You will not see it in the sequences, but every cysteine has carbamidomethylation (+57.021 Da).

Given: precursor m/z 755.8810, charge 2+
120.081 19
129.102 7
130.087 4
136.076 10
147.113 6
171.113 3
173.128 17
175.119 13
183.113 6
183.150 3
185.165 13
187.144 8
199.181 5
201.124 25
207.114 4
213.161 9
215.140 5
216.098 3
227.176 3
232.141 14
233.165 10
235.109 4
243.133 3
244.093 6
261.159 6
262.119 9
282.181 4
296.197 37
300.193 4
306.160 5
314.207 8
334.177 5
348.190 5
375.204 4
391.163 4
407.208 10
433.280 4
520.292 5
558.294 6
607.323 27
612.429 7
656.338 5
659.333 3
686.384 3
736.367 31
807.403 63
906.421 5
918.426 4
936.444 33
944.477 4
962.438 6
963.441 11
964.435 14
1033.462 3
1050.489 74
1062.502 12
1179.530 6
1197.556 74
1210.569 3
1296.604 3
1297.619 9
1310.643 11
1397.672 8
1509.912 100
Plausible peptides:
1) LSIFNEAESLTMR - secure
Error: -1.5 ppm
Intensity explained: 64%
Cleavages seen: 12 of 12
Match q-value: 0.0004
Precursor neutral mass: 1509.747 Da
Ion assignments:
1050.489,y(9)
1197.556,y(10)
807.403,y(7)
296.197,b(3)-H2O
936.444,y(8)
736.367,y(6)
607.323,y(5)
201.124,b(2)
120.081,imm. F
173.128,a(2)
175.119,y(1)
1310.643,y(11)
407.208,y(3)
233.165,internal IF-CO
262.119,internal FN
187.144,internal LT-CO
314.207,b(3)
1397.672,y(12)
183.113,b(2)-H2O
244.093,internal NE
558.294,b(5)-NH3
261.159,internal IF
215.140,internal LT
520.292,y(4)
306.160,y(2)
348.190,internal SIF
375.204,internal IFN
391.163,internal FNE
216.098,internal NE-CO
1033.462,y(9)-NH3

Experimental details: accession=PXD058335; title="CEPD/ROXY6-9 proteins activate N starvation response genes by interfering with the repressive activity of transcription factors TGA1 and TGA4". Organism(s): Arabidopsis thaliana. Enzymatic digestion was performed using trypsin. The experiment used Q Exactive HF as its mass spectrometer. Where isotope peaks gave a fragment's charge, it was converted to its singly charged m/z.